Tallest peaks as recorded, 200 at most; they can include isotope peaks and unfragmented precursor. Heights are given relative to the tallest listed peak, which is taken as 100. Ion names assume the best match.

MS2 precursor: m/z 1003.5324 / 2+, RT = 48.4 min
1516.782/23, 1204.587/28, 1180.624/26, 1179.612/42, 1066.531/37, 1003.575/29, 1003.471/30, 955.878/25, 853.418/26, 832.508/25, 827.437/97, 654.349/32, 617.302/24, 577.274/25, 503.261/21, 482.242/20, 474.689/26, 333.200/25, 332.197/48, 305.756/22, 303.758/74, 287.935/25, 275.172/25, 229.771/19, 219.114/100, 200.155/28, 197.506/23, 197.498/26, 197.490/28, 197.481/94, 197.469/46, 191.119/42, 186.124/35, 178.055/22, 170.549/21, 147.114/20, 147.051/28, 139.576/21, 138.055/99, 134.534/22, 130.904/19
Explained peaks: a2+ (191.119), b2+ (219.114), y2+ (275.172), b3+ (332.197), b3+ 13C (333.200), y5+ (503.261), int PEHVN (577.274), y6+ (617.302), y8+ (827.437), b8+ (853.418), b10+ (1066.531), b11+ (1179.612), b11+ 13C (1180.624), y14+ (1516.782)
Plausible peptides: {"AFLASPEHVNLPINGNGKQ": 0.98}
PTMs: none | Explained intensity: 39% | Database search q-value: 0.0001 | From protein: Glutathione S-transferase (LOC100053249, F6VSN2) | Taxon: Equus caballus

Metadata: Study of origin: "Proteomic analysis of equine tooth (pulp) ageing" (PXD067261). organism=Equus caballus. Conditions of this sample: material: dental pulp of cheek tooth; extract: guanidine hydrochloride extract. The peptides come from proteins digested with trypsin. Instrument: Q Exactive HF.